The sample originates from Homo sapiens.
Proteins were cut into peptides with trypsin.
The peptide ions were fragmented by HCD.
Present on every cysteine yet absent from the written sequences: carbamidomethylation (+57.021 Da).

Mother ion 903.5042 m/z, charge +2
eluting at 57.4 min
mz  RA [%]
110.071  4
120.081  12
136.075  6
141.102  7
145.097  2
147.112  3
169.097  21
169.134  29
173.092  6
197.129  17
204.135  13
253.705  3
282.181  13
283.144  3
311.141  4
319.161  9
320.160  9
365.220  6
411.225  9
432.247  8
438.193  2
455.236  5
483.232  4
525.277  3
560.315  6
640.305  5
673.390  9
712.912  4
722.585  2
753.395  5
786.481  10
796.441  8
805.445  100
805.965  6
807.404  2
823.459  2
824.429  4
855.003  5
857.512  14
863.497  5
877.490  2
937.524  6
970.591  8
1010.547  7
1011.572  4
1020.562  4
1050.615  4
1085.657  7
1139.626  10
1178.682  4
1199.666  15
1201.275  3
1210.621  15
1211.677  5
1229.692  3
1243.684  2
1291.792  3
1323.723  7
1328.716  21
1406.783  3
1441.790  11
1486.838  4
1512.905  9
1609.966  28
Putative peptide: PVPALENDLALLQLDGK, probability 0.99
Modified residues: none; Formula: C81H136N20O26; Theoretical neutral mass: 1804.9935 Da; Matched intensity: 59%; Source protein: Granzyme M (GZMM, P51124); Location: 104-120; Taxon: Homo sapiens; Residues whose order the peaks leave open: P1-V2, P3-A4, N7-D8, L12-Q13
Identified fragments:
int PA-CO: 141.102
y1: 147.112
int PA: 169.097
a2: 169.134
b2: 197.129
y2: 204.135
int PAL: 282.181
y3: 319.161
b4: 365.220
int PALE: 411.225
y4: 432.247
y6: 673.390
y7: 786.481
y15-H2O^2+: 796.441
y15^2+: 805.445
y8: 857.512
y9: 970.591
y11: 1199.666
b12-NH3: 1229.692
y12: 1328.716
y13: 1441.790